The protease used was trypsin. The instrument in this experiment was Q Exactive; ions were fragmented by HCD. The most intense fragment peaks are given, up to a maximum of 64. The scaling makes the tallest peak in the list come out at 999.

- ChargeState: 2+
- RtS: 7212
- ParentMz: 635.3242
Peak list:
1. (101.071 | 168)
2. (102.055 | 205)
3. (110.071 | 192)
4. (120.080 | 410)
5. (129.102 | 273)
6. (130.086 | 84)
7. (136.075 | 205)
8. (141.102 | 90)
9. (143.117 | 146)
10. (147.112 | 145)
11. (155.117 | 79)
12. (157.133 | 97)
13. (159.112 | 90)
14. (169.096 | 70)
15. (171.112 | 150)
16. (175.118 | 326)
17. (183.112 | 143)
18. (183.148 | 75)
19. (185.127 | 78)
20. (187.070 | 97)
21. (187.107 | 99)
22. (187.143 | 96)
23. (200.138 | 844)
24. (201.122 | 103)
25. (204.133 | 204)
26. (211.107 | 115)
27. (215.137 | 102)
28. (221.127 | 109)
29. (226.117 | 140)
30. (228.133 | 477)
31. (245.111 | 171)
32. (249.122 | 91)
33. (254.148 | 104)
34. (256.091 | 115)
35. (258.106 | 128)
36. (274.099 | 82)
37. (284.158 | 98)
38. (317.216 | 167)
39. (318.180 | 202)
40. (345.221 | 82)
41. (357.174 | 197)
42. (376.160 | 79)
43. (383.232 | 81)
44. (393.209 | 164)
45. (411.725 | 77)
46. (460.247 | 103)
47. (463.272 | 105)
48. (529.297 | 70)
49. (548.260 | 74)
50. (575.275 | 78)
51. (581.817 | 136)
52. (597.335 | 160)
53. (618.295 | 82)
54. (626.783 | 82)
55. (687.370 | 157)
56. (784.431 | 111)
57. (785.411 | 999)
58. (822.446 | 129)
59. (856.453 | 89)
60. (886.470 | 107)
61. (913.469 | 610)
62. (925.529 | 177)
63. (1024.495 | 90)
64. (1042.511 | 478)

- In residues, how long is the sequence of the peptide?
  It has 12 residues.

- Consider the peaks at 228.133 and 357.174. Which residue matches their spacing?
  Gap 129.041: glutamate (E), residue mass 129.043.

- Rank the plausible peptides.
  - NLEGAPIDDAVR	99%

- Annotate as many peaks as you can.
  {"102.055": "E immonium", "141.102": "int(AP-28)", "143.117": "int(AV-28)", "169.096": "int(AP)", "171.112": "int(AV)", "175.118": "y(1)", "187.070": "int(EG)", "200.138": "a(2)", "211.107": "b(2)-17", "226.117": "int(GAP)", "228.133": "b(2)", "258.106": "int(EGA)", "345.221": "y(3)", "357.174": "b(3)", "393.209": "y(7)^2", "460.247": "y(4)", "575.275": "y(5)", "785.411": "y(7)", "856.453": "y(8)", "913.469": "y(9)", "1024.495": "y(10)-18", "1042.511": "y(10)"}

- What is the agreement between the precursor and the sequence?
  -1.8 ppm, based on a calculated m/z of 635.3253.

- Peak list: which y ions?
  y1, y3, y4, y5, y7, y8, y9 and y10.

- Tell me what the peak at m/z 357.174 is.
  The signal at m/z 357.174 is annotated b(3): the first 3 residues (NLE), charge 1+.

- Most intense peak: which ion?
  Peak at m/z 785.411, assigned y(7): the last 7 residues (PIDDAVR), charge 1+.